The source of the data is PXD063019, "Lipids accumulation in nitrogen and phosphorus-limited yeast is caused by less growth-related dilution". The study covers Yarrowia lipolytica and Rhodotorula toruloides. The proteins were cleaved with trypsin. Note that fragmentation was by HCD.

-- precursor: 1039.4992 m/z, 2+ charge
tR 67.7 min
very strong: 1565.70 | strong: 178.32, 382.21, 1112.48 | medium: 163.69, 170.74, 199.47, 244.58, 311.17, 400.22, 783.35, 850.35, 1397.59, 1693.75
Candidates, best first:
1. ALSLGAPADAVYVDEATGDDK	very likely, 90%
PTMs: none | Chemical formula: C89H140N22O35 | Calculated monoisotopic mass: 2076.9851 Da | Mass error: -0.6 ppm | Share of listed intensity explained: 58% | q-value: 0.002 | Cleavage: one end was not made by the enzyme
Assignments: y15++ at 783.35; y8+ at 850.35; y10+ at 1112.48; y13+ at 1397.59; y15+ at 1565.70; y17+ at 1693.75